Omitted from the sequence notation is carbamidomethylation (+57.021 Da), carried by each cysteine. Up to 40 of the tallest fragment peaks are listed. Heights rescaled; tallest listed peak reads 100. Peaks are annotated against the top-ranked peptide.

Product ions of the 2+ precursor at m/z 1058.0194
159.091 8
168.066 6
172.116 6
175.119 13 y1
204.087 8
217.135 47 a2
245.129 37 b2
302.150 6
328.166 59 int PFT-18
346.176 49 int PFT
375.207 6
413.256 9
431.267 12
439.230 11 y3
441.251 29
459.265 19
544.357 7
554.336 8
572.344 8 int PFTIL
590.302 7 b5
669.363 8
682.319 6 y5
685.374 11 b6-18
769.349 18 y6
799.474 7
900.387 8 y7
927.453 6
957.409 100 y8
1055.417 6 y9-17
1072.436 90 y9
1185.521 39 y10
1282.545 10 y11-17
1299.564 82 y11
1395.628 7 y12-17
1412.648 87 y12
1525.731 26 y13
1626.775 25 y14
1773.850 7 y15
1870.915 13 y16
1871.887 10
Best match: MLPFTILNIDGMSNEYTR (near certain)
Molecular formula: C93H147N23O29S2
Protein: Tyrosinase copper-binding domain-containing protein (M513_03173, A0A085N949)
Location: 388-405
Protein's organism: Trichuris suis
Precursor neutral mass: 2114.024 Da

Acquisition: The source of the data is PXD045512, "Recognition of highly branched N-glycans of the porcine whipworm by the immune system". Sample source (organism): Trichuris suis. The study characterises N-glycans of the porcine whipworm Trichuris suis and tests their recognition by lectins, C-reactive protein and infected pig sera using a natural glycan microarray. The deposited LC-MS/MS run is a proteomic identification of a selected SDS-PAGE gel band from worm material. The proteins underwent trypsin digestion. What were the spectra measured on? Q Exactive.